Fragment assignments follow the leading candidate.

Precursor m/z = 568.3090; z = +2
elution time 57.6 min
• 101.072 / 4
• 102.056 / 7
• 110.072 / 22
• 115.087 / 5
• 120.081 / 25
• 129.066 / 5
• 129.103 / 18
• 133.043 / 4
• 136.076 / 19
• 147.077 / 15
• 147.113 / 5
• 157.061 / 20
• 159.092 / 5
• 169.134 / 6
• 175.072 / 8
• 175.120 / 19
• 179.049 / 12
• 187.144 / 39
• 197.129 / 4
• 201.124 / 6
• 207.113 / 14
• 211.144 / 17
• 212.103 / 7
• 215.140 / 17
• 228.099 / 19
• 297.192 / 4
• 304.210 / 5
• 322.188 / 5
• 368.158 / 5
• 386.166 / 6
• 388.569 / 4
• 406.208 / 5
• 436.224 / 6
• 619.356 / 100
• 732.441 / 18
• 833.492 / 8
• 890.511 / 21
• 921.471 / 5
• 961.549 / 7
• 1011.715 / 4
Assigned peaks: 175.120 y1 +R, 322.188 y2 +F, 619.356 y5 +PVT, 732.441 y6 +L, 833.492 y7 +T, 890.511 y8 +G, 961.549 y9 +A, 175.072 b2 +SS, 406.208 y3-NH3, 157.061 b2-H2O, 228.099 b3-H2O, 386.166 b5-H2O, 147.077 a2, 101.072 int(AG-CO), 129.066 int(AG), 169.134 int(PV-CO), 187.144 int(TL-CO), 197.129 int(PV), 201.124 int(VT), 211.144 int(LP), 215.140 int(TL), 120.081 immonium F
Possible sequences:
* SSAGTLPVTFR - almost certain
Formula: C50H82N14O16 | Monoisotopic mass: 1134.6033 Da | Precursor mass error: +0.1 ppm | Cleavages seen: 7 of 10 | Source protein: Excitatory amino acid transporter 2 (SLC1A2, P43004) | Protein positions: 363-373 | Termini: one end was not made by the enzyme | Order not fixed by the main ion series: P7-T9

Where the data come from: Organism(s): Homo sapiens. Sample details: material: brain microvessels; extract: tryptic peptides (FASP). Proteolytic enzyme: trypsin. Fragment spectra were generated by HCD and measured on Q Exactive HF.